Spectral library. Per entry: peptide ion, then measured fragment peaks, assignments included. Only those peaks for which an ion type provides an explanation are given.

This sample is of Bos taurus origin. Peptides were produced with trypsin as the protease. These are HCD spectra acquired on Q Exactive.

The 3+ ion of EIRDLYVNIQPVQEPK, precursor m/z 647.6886
147.113 / 22 y1 | 215.139 / 34 a2 | 244.166 / 12 y2 | 349.198 / 14 y6^2+ | 371.235 / 10 a3 |
502.266 / 8 b8^2+ | 627.346 / 9 b5 | 697.388 / 100 y6 | 772.402 / 7 b6-18 | 790.413 / 38 b6 |
807.429 / 26 y7-18 | 808.422 / 36 y7-17 | 825.451 / 7 y7 | 889.484 / 23 b7 | 1003.520 / 55 b8 |
1116.595 / 10 b9 | 1244.658 / 7 b10
Assignment confidence: 99%

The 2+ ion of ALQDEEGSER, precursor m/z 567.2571
157.134 / 89 a2 | 175.119 / 18 y1 | 185.129 / 29 b2 | 244.095 / 18 internal QD | 448.216 / 46 y4 |
466.192 / 56 y8-18^2+ | 475.194 / 17 y8^2+ | 577.258 / 28 y5 | 706.300 / 29 y6 | 821.325 / 100 y7 |
932.359 / 33 y8-17 | 949.380 / 77 y8
Assignment confidence: 99%